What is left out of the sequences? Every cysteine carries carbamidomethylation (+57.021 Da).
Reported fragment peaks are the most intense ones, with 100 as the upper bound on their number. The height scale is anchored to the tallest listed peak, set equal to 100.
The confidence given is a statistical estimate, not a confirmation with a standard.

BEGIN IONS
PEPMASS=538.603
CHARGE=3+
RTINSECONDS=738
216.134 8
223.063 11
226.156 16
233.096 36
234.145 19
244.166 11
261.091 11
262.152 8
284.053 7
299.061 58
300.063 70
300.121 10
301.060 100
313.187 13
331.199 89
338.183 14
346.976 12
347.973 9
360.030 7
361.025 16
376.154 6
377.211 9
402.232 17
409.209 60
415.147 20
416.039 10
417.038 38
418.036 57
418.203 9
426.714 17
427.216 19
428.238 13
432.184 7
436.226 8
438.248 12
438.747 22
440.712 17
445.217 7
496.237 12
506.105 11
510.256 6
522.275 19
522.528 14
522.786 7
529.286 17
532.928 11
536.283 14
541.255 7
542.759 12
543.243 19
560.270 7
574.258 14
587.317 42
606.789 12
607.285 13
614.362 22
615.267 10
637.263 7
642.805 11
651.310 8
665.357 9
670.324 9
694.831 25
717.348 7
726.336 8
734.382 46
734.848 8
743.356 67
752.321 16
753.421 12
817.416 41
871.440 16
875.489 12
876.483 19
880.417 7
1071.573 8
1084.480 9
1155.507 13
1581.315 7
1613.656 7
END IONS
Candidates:
- KPSDDK[Lactyl]HFGQAPSK, good, 90%
Mods: lactylation on K6; Chemical formula: C70H108N20O24; Share of listed intensity explained: 38%; Species: Homo sapiens; Neutral mass: 1612.787 Da
Interpreted peaks: y2-18 at 216.134, b2 at 226.156, y2 at 234.145, PSD internal at 300.121, b3 at 313.187, y3 at 331.199, y4 at 402.232, PSDD internal at 415.147, y8-18(2+) at 427.216, y8(2+) at 436.226, b7(2+) at 440.712, precursor-17(3+) at 532.928, y9(2+) at 536.283, b9(2+) at 542.759, b5 at 543.243, y6 at 587.317, b10(2+) at 606.789, PSDDK[Lactyl] internal at 615.267, y11-17(2+) at 642.805, y11(2+) at 651.310, y12(2+) at 694.831, b6-17 at 726.336, y7 at 734.382, y13-17(2+) at 734.848, b6 at 743.356, PSDDK[Lactyl]H internal at 752.321, y8 at 871.440, b7 at 880.417, y9 at 1071.573

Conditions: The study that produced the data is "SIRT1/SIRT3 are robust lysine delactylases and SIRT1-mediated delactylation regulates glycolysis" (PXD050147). Derived from Homo sapiens. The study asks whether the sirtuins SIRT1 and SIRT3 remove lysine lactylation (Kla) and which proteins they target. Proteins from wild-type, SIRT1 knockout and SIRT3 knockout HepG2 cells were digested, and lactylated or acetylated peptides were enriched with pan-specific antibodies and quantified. Experimental condition: strain: HepG2; material: cells; health: hepatoblastoma; genotype: SIRT1 knockout; extract: lysine lactylation peptide enrichment (pan anti-Kla). Digested with trypsin. Mass spectrometer Q Exactive HF, fragmentation HCD.